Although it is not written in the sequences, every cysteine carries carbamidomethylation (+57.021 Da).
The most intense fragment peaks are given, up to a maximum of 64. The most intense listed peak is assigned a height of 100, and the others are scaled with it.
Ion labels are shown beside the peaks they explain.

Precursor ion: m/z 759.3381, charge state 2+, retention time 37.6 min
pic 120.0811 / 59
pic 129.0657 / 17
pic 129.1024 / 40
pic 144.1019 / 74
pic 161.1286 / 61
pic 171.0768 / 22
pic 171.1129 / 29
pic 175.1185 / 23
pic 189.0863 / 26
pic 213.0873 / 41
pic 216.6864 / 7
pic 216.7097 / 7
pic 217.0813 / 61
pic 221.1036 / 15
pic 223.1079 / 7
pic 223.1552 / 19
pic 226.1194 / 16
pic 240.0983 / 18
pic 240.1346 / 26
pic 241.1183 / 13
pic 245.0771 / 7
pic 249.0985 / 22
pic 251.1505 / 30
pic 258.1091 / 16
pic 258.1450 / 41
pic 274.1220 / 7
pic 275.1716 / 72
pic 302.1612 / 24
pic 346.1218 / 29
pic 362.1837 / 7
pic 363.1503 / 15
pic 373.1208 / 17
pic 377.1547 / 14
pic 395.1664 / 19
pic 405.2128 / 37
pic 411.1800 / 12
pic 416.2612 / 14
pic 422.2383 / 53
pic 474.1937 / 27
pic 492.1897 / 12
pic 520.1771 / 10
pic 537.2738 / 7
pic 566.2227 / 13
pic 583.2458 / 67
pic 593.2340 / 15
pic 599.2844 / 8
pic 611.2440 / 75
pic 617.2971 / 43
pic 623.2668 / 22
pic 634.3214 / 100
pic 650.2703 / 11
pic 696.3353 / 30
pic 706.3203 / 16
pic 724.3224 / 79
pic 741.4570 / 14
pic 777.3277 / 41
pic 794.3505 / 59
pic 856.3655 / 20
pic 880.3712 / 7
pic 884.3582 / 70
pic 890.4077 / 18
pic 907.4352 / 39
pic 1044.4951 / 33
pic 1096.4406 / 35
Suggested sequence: not identified
Measured neutral mass: 1516.662 Da

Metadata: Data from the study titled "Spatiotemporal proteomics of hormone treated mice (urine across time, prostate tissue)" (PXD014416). This one is from Mus musculus. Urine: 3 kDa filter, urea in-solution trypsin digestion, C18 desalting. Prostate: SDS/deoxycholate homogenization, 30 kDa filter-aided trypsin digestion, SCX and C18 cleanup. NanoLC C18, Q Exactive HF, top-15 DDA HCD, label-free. Experimental condition: material: prostate; treatment: untreated; time: 8 weeks. Proteins were cut into peptides with trypsin. The peptide ions were fragmented by HCD.